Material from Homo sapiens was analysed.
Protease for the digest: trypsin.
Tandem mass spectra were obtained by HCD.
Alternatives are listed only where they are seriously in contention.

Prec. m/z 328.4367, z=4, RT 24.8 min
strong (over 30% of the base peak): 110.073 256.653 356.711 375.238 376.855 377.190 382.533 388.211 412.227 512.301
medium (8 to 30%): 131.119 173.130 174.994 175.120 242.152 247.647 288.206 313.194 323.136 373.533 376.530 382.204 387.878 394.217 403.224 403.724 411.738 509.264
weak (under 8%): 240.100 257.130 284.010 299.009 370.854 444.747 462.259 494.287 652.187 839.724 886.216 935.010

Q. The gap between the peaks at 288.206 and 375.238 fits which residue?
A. With a residue mass of 87.032, serine (S) matches the gap of 87.032.

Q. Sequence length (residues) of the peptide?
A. Peptide length = 11 residues.

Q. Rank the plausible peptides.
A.
  LQQTQSLHSLR (0.99)

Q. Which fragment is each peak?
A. 175.120 [y1 +R]; 288.206 [y2 +L]; 375.238 [y3 +S]; 512.301 [y4 +H]; 256.653 [y4^2]; 313.194 [y5^2 +L]; 356.711 [y6^2 +S]; 242.152 [b2 +LQ]; 494.287 [y4-H2O]; 247.647 [y4-H2O^2]; 411.738 [y7-H2O^2]; 412.227 [y7-NH3^2]; 462.259 [y8-H2O^2]; 110.073 [H immonium]

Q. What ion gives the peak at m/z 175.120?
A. The signal at m/z 175.120 is annotated y1: the last residue (R), charge 1+.

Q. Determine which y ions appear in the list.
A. y1, y2, y3, y4, y5 and y6.

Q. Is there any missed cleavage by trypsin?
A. No missed sites.

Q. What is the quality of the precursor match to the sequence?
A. The expected m/z is 328.4348, making the error +5.7 ppm.